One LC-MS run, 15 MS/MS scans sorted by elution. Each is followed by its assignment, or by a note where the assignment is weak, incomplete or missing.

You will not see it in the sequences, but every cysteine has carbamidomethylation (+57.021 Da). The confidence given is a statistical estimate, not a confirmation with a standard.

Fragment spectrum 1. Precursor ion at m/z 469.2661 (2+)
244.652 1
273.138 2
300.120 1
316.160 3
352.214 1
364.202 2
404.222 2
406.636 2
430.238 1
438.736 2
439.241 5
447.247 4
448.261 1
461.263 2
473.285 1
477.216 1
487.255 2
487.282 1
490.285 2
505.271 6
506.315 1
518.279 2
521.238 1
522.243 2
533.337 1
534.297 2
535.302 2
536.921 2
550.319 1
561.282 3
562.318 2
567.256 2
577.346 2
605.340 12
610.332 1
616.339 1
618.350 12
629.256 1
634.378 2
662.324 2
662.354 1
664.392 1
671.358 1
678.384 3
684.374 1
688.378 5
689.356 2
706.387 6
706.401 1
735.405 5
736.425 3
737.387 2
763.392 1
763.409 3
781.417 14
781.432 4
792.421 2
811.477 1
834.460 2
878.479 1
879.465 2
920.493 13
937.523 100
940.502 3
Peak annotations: 404.222 y(4) | 505.271 y(5) +T | 618.350 y(6) +L | 781.417 y(7) +Y | 534.297 b(4) | 605.340 b(5) +A | 706.387 b(6) +T | 763.409 b(7) +G | 316.160 y(3)-NH3 | 487.255 y(5)-H2O | 688.378 b(6)-H2O | 689.356 b(6)-NH3 | 577.346 a(5) | 937.523 prec
ID: RYLTATGR
Assignment confidence: 99%
Also possible: none in contention
Chemical formula: C40H68N14O12
Observed mass: 936.518 Da

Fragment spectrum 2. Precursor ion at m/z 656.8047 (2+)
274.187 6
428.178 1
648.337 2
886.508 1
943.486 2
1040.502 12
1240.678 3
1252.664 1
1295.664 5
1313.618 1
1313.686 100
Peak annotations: nothing assigned
ID: GSDAYNQTLSEK
Assignment confidence: 60%
Also possible: none in contention
Observed mass: 1311.595 Da

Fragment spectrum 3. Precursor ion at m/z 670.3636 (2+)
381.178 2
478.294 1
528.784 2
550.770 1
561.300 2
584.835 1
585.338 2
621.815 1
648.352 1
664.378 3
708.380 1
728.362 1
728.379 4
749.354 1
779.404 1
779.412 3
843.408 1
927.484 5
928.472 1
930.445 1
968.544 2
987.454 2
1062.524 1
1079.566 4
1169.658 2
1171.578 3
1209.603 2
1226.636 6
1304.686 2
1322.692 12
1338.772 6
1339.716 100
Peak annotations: 478.294 y(3) +FRR | 708.380 y(5) +TE | 779.412 y(6) +A | 1079.566 y(9) +GKD | 1226.636 y(10) +F | 561.300 b(5) | 1062.524 y(9)-NH3 | 1209.603 y(10)-NH3 | 1339.716 prec
ID: LFGKDATEFRR
Assignment confidence: 90%
Also possible: none in contention
Chemical formula: C60H94N18O17
Observed mass: 1338.713 Da

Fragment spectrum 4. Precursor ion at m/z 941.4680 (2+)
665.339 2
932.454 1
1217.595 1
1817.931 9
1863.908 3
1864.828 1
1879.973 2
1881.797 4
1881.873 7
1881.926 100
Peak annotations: 1217.595 y(11) | 665.339 b(7) | 932.454 prec-H2O++ | 1881.926 prec
ID: HAGTVQAPTAEM[+15.9949]ALQNAR
Assignment confidence: 60%
Also possible: none in contention
Observed mass: 1880.921 Da

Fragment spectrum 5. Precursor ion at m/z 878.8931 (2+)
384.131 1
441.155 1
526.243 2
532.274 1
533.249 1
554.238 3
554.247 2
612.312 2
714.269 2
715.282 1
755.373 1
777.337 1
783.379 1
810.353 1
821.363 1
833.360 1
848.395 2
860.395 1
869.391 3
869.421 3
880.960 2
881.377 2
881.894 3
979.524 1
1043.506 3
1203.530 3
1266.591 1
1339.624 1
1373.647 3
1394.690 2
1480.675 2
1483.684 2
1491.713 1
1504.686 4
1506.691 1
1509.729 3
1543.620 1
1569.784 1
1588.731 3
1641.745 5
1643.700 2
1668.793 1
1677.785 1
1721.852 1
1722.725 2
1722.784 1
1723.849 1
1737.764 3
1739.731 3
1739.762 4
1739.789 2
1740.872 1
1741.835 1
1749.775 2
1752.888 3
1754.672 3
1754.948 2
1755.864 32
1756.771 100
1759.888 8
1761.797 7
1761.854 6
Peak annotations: 533.249 y(4) | 833.360 y(6) +YH | 1043.506 y(8) +PL | 1203.530 y(9) +C | 1373.647 y(11) +GI | 1504.686 y(12) +M | 1641.745 y(13) +H | 821.363 y(13)++ | 384.131 b(3) +DHM | 441.155 b(4) +G | 554.238 b(5) +I | 714.269 b(6) +C | 526.243 a(5) | 1756.771 prec
ID: DHMGICPLYHGWDR
Assignment confidence: 90%
Also possible: none in contention
Chemical formula: C77H109N23O21S2
Observed mass: 1755.772 Da

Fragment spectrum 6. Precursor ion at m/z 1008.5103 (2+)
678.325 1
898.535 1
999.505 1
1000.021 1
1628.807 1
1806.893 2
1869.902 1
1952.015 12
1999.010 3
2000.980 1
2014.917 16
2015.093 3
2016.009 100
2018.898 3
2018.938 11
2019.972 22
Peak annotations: 678.325 b(6) | 1869.902 b(16) | 999.505 prec-H2O++ | 2016.009 prec
ID: STM[+15.9949]KDVFVKDDIDM[+15.9949]LVK
Assignment confidence: 60%
Also possible: none in contention
Observed mass: 2015.006 Da

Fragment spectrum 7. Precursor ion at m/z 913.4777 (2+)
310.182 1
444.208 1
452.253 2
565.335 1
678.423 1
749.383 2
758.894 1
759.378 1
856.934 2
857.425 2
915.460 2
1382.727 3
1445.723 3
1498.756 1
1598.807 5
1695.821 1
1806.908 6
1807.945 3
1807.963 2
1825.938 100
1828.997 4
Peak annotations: 310.182 y(2) +YK | 452.253 y(4) +AA | 565.335 y(5) +L | 678.423 y(6) +I | 1382.727 y(12) | 749.383 y(13)++ +D | 1598.807 y(14) +T | 856.934 y(15)++ +N | 444.208 b(4) | 1445.723 b(13) | 758.894 b(14)++ +A | 1695.821 y(15)-NH3 | 1498.756 b(14)-H2O | 1825.938 prec
ID: INTDGNFEKEILAAYK
Assignment confidence: 99%
Also possible: none in contention
Chemical formula: C82H128N20O27
Observed mass: 1824.941 Da

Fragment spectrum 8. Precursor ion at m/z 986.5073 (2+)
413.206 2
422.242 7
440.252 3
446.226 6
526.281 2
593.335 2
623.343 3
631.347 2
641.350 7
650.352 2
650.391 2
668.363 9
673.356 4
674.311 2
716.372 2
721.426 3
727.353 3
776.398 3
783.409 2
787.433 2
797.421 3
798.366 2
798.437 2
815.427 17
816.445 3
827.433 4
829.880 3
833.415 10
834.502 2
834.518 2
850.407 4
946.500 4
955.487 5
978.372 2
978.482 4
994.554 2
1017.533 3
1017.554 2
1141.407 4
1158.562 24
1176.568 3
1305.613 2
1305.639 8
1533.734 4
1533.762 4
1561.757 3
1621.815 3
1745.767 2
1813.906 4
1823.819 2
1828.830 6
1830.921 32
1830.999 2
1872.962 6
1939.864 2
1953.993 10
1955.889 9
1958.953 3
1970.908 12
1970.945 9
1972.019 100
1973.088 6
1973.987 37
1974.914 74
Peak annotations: 776.398 y(7) | 833.415 y(8) +G | 946.500 y(9) +L | 1017.533 y(10) +A | 1561.757 y(14) | 1872.962 y(17) +PTI | 641.350 b(6) | 827.433 b(7) +W | 955.487 b(8) +Q | 623.343 b(6)-H2O | 1621.815 b(15)-H2O | 1972.019 prec
ID: VPTITEWQALGNNNTVSK
Assignment confidence: 90%
Also possible: none in contention
Chemical formula: C86H138N24O29
Protein: Uncharacterized protein (D1632_12225, A0A3M7L8N8)
Observed mass: 1971.000 Da

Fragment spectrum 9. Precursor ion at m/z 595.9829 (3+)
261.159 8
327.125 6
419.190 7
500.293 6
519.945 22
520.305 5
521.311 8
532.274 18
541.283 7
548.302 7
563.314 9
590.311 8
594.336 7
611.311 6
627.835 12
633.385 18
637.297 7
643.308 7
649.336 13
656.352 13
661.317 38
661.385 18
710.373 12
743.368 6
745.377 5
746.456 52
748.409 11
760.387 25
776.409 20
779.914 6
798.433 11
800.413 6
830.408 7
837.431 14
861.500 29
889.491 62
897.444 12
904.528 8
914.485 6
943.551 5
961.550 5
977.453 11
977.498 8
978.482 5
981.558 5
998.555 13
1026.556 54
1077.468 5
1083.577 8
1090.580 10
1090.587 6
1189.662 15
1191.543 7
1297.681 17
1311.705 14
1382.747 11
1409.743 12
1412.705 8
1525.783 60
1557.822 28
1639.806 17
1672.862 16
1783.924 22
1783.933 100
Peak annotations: 261.159 y(2) +NK | 532.274 y(5) +GVD | 661.317 y(6) +E | 760.387 y(7) +V | 897.444 y(8) +H | 1557.822 y(13) | 519.945 y(13)+++ | 1672.862 y(14) +D | 776.409 b(6) | 889.491 b(7) +I | 1026.556 b(8) +H | 563.314 b(9)++ +V | 627.835 b(10)++ +E | 1311.705 b(11) +G | 656.352 b(11)++ | 1525.783 b(13) +VD | 1639.806 b(14) +N | 643.308 y(6)-H2O | 743.368 y(7)-NH3 | 861.500 a(7) | 998.555 a(8) | 590.311 prec-NH3+++ | 548.302 FRPF internal
ID: IDFRPFIHVEGVDNK
Assignment confidence: 99%
Also possible: none in contention
Chemical formula: C82H124N22O23
Protein: Uroporphyrinogen-III synthase (D1631_02310, A0A3M7TLA0)
Observed mass: 1784.927 Da

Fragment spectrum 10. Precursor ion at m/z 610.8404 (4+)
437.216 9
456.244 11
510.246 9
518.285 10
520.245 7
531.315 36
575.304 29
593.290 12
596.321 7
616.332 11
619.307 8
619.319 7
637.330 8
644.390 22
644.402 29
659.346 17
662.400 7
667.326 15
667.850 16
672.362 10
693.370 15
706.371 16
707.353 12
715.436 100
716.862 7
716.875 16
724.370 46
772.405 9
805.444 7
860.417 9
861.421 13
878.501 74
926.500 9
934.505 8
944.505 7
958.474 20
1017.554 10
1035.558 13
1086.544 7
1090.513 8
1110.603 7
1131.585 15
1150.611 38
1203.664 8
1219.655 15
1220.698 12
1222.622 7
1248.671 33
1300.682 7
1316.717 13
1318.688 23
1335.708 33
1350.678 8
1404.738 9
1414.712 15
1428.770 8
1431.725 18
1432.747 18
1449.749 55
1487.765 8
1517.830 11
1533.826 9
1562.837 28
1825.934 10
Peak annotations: 531.315 y(5) | 644.402 y(6) +I | 715.436 y(7) +A | 878.501 y(8) +Y | 693.370 b(6) | 934.505 b(8) +LQ | 1035.558 b(9) +T | 518.285 b(9)++ | 575.304 b(10)++ +N | 1248.671 b(11) +V | 1335.708 b(12) +S | 1449.749 b(13) +N | 1562.837 b(14) +I | 1017.554 b(9)-H2O | 1131.585 b(10)-H2O | 616.332 b(11)-NH3++ | 1318.688 b(12)-NH3 | 659.346 b(12)-H2O++ | 1431.725 b(13)-H2O | 716.862 b(13)-NH3++
ID: VKVNDHLQTNVSNIYAIGDVIK
Assignment confidence: 99%
Also possible: none in contention
Chemical formula: C108H178N30O34
Protein: Dihydrolipoyl dehydrogenase (lpdA, A0A3M7TIV1)
Observed mass: 2439.332 Da

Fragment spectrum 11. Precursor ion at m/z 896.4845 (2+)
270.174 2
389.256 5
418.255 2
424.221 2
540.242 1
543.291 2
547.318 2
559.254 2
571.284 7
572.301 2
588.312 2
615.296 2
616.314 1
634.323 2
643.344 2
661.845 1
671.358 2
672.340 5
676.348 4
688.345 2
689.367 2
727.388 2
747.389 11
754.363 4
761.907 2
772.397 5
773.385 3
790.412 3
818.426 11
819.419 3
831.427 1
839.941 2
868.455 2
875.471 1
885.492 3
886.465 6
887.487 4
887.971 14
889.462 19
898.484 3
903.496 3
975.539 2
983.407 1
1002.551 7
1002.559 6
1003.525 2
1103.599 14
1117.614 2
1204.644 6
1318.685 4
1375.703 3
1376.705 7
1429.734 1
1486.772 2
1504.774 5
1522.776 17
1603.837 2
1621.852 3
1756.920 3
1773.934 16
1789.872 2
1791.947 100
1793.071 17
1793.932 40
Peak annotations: 547.318 y(5) | 676.348 y(6) +E | 747.389 y(7) +A | 818.426 y(8) +A | 889.462 y(9) +A | 1002.551 y(10) +L | 1103.599 y(11) +T | 1204.644 y(12) +T | 1318.685 y(13) +N | 1375.703 y(14) +G | 1522.776 y(15) +F | 1621.852 y(16) +V | 839.941 y(17)++ +G | 588.312 b(6) | 689.367 b(7) +T | 790.412 b(8) +T | 903.496 b(9) +L | 543.291 y(11)-H2O++ | 1504.774 y(15)-H2O | 1603.837 y(16)-H2O | 831.427 y(17)-NH3++ | 571.284 b(6)-NH3 | 671.358 b(7)-H2O | 672.340 b(7)-NH3 | 772.397 b(8)-H2O | 773.385 b(8)-NH3 | 885.492 b(9)-H2O | 886.465 b(9)-NH3 | 887.487 prec-H2O++ | 887.971 prec-NH3++ | 1791.947 prec
ID: IGVFGNTTLAAAEETGLK
Assignment confidence: 99%
Also possible: none in contention
Chemical formula: C79H130N20O27
Protein: Uroporphyrinogen-III synthase (D1631_02310, A0A3M7TLA0)
Observed mass: 1790.954 Da

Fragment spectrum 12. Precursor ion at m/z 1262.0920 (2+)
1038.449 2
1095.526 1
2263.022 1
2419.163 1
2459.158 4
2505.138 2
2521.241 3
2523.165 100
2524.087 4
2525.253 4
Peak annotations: 1038.449 y(9) | 1095.526 y(21)++ | 2523.165 prec
ID: FADGVGTNPEELLAAAHAGCFTM[+15.9949]K
Assignment confidence: 60%
Also possible: none in contention
Observed mass: 2522.169 Da

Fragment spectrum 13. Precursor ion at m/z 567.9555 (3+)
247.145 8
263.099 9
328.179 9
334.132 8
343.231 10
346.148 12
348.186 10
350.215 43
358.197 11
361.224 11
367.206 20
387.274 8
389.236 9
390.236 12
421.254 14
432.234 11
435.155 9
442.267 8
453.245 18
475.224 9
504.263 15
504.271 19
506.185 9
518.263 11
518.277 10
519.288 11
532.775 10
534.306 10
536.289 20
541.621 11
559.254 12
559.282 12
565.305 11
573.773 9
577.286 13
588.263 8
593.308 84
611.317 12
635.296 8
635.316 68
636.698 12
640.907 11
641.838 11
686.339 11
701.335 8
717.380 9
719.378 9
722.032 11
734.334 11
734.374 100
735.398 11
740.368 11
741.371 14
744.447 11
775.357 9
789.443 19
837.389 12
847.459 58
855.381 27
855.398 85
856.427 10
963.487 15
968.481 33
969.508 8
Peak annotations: 389.236 y(3) +IEK | 504.263 y(4) +D | 635.316 y(5) +M | 734.374 y(6) +V | 847.459 y(7) +L | 350.215 b(3) +HVL | 421.254 b(4) +A | 536.289 b(5) +D | 593.308 b(6) +G | 740.368 b(7) +F | 855.398 b(8) +D | 968.481 b(9) +L | 518.277 b(5)-H2O | 837.389 b(8)-H2O | 565.305 a(6) | 263.099 FD internal
ID: HVLADGFDLVMDIEK
Assignment confidence: 99%
Also possible: none in contention
Chemical formula: C76H120N18O24S
Observed mass: 1700.845 Da

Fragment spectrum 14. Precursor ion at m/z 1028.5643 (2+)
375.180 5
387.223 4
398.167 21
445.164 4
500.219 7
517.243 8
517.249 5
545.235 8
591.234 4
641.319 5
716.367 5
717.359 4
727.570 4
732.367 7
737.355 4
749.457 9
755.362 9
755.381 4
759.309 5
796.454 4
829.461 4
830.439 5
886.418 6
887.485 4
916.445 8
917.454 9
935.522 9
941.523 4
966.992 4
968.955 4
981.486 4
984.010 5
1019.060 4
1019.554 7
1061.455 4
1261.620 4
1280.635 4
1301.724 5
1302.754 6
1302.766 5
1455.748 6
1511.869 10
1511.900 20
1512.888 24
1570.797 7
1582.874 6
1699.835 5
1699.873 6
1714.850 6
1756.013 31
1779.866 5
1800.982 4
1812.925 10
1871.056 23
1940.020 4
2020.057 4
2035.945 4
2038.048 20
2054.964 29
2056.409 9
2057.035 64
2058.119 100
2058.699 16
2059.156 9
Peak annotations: 749.457 y(6) | 1301.724 y(11) | 1511.869 y(13) +PL | 1756.013 y(15) +PF | 935.522 y(16)++ +N | 398.167 b(4) | 545.235 b(5) +F | 755.381 b(7) +PL | 737.355 b(7)-H2O | 1779.866 b(16)-NH3 | 517.243 a(5) | 1019.554 prec-H2O++
ID: ADNPFPLPVDQIVFDKLK
Assignment confidence: 90%
Also possible: none in contention
Chemical formula: C97H150N22O27
Protein: NUDIX hydrolase (D1632_09770, A0A3M7LAW0)
Observed mass: 2055.114 Da

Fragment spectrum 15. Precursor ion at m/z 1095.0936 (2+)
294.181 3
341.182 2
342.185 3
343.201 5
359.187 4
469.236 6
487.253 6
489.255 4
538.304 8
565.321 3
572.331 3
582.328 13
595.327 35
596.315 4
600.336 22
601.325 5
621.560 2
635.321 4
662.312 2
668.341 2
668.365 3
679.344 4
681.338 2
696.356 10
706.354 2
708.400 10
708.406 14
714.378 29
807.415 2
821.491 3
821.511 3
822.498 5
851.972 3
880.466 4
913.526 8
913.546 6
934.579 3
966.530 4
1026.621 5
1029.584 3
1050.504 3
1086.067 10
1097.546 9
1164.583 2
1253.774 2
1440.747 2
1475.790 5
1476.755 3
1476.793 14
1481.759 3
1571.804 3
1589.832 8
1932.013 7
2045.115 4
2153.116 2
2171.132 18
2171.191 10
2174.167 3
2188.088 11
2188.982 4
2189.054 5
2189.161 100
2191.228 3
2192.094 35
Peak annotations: 294.181 y(2) +FK | 538.304 y(4) +PF | 595.327 y(5) +G | 708.406 y(6) +I | 821.491 y(7) +I | 934.579 y(8) +L | 1475.790 y(13) | 1589.832 y(14) +N | 851.972 y(15)++ +I | 1932.013 y(17) +TQ | 966.530 y(17)++ | 2045.115 y(18) +L | 359.187 b(4) | 487.253 b(5) +Q | 600.336 b(6) +I | 714.378 b(7) +N | 1481.759 b(14) | 1571.804 y(14)-H2O | 341.182 b(4)-H2O | 469.236 b(5)-H2O | 582.328 b(6)-H2O | 696.356 b(7)-H2O | 1086.067 prec-H2O++ | 2189.161 prec
ID: GSLTQINPNNTDLIIGPFFK
Assignment confidence: 99%
Also possible: none in contention
Chemical formula: C100H157N25O30
Protein: LysM peptidoglycan-binding domain-containing protein (D1632_03620, A0A3M7LFW1)
Observed mass: 2188.173 Da

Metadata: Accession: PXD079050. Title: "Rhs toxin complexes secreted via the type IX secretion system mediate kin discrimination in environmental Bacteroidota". Derived from Chryseobacterium nematophagum. The sample: material: culture supernatant (secreted proteins); time: overnight culture; extract: TCA precipitation. Proteins were cut into peptides with trypsin. Instrument = timsTOF HT.